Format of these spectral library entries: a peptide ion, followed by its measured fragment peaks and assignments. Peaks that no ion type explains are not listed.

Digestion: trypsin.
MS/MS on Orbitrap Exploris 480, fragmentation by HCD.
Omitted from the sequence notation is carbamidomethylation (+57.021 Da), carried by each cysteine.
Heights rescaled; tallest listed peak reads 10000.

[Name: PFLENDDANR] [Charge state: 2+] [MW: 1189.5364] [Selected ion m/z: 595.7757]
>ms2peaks
946.422 : 10000 "y8" / 217.133 : 8887 "a2" / 245.128 : 7207 "b2" / 833.337 : 6143 "y7"
1093.490 : 4441 "y9" / 704.295 : 3416 "y6" / 358.212 : 1466 "b3" / 360.199 : 1438 "y3"
475.225 : 1353 "y4" / 120.081 : 1031 "imm(F)" / 590.252 : 862 "y5" / 487.254 : 663 "b4"
233.164 : 658 "FL-28 internal" / 175.119 : 589 "y1" / 815.327 : 539 "y7-18" / 261.160 : 471 "FL internal"
816.318 : 457 "y7-17" / 929.393 : 412 "y8-17" / 243.133 : 312 "LE internal" / 587.263 : 252 "precursor-17^2"
1076.460 : 248 "y9-17" / 687.273 : 245 "y6-17" / 289.162 : 212 "y2" / 459.262 : 210 "a4"
215.139 : 203 "LE-28 internal" / 831.352 : 201 "b7" / 716.322 : 186 "b6" / 390.200 : 133 "FLE internal"
586.771 : 118 "precursor-18^2" / 473.714 : 112 "y8^2" / 272.134 : 108 "y2-17" / 1075.478 : 108 "y9-18"
//
Assignment confidence: confident, 99%

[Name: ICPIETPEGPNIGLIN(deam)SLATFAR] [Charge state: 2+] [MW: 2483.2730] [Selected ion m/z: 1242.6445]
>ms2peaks
1770.950 : 10000 "y17" / 880.453 : 5034 "y8" / 765.426 : 4817 "y7" / 274.122 : 4468 "b2"
1163.639 : 4082 "y11" / 340.187 : 3806 "PIE internal" / 441.234 : 3760 "PIET internal" / 1106.582 : 2917 "y21^2+i"
714.351 : 2629 "b6" / 183.149 : 2568 "PI-28 internal" / 1487.836 : 2450 "y14" / 1872.000 : 2369 "y18"
1544.850 : 2244 "y15" / 1106.087 : 1903 "y21^2" / 886.467 : 1820 "y17^2+i" / 696.339 : 1748 "b6-18"
993.540 : 1747 "y9" / 613.300 : 1613 "b5" / 371.176 : 1589 "b3" / 484.261 : 1426 "b4"
885.971 : 1322 "y17^2" / 2001.001 : 1282 "y19" / 500.216 : 1249 "CPIE internal" / 211.143 : 1248 "PI internal"
175.119 : 1072 "y1" / 246.127 : 806 "a2" / 494.271 : 774 "y4" / 565.309 : 705 "y5"
936.504 : 684 "y18^2" / 393.224 : 671 "y3" / 686.356 : 659 "a6" / 678.390 : 632 "y6"
1321.650 : 629 "b12" / 1277.728 : 610 "y12+i" / 1276.731 : 567 "y12" / 456.264 : 552 "a4"
1753.884 : 544 "y17-17" / 667.334 : 542 "PIETPE internal" / 246.156 : 535 "y2" / 585.307 : 517 "a5"
2211.194 : 516 "y21" / 608.306 : 499 "PEGPNI internal" / 1097.086 : 463 "y21-18^2" / 1491.740 : 383 "b14"
863.415 : 358 "y8-17"
//
Assignment confidence: confident, 99%

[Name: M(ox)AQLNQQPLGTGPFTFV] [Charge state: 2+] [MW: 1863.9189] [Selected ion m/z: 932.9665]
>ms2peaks
830.393 : 10000 "b7" / 1035.549 : 9790 "y10" / 120.081 : 9565 "imm(F)" / 347.137 : 7461 "b3"
101.071 : 7138 "imm(Q)" / 813.351 : 5308 "b7-17" / 104.053 : 5116 "imm(M)" / 403.195 : 4632 "TGPF internal"
1040.531 : 4250 "b9" / 265.155 : 3764 "y2" / 574.258 : 3653 "b5" / 1017.537 : 3547 "y10-18"
667.357 : 3498 "y6" / 460.219 : 3018 "b4" / 302.152 : 2811 "GPF internal" / 219.077 : 2738 "b2"
//
Assignment confidence: confident, 99%

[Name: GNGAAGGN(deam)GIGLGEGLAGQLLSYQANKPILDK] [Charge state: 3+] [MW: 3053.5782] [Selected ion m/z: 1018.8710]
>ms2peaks
1143.130 : 10000 "y22^2" / 585.361 : 6109 "y5" / 1276.688 : 5947 "y11" / 1058.080 : 5644 "y20^2"
1342.710 : 4968 "y27^2" / 354.140 : 4579 "b5-17" / 229.093 : 4467 "b3" / 283.103 : 3992 "b4-17"
1228.182 : 3409 "y24^2" / 1389.776 : 3119 "y12" / 1378.238 : 2644 "y28^2" / 300.129 : 2518 "b4"
1026.587 : 2435 "y9" / 898.543 : 2370 "y8" / 770.340 : 2342 "b10" / 965.044 : 2246 "y18^2"
1189.660 : 2228 "y10" / 753.315 : 2208 "b10-17" / 262.139 : 2192 "y2" / 411.161 : 2145 "b6-17"
1502.857 : 2009 "y13" / 375.223 : 1947 "y3" / 1314.217 : 1920 "y26^2" / 1114.620 : 1902 "y21^2"
1687.940 : 1724 "y15" / 147.113 : 1702 "y1" / 1009.566 : 1597 "y9-17" / 272.135 : 1576 "a4"
940.450 : 1483 "b12" / 1285.691 : 1437 "y25^2" / 742.352 : 1400 "a10" / 468.179 : 1349 "b7-17"
282.119 : 1314 "b4-18" / 638.852 : 1303 "y11^2" / 172.071 : 1264 "b2" / 371.167 : 1180 "b5"
136.075 : 1124 "imm(Y)" / 600.237 : 1120 "b8" / 639.246 : 1110 "b9-18" / 922.443 : 1099 "b12-18"
129.102 : 1084 "y1-18"
//
Assignment confidence: confident, 98%

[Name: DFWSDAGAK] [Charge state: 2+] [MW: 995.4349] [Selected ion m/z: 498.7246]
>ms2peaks
235.107 : 10000 "a2" / 734.346 : 7158 "y7" / 159.092 : 5522 "imm(W)" / 548.267 : 4824 "y6"
120.081 : 3669 "imm(F)" / 346.209 : 1694 "y4" / 129.102 : 1245 "y1-18" / 147.113 : 980 "y1"
359.163 : 972 "y7-17^2" / 461.235 : 950 "y5" / 263.102 : 831 "b2" / 275.171 : 728 "y3"
218.151 : 490 "y2" / 201.124 : 406 "y2-17" / 130.085 : 354 "y1-17" / 331.124 : 217 "SDAG internal"
200.139 : 216 "y2-18"
//
Assignment confidence: confident, 99%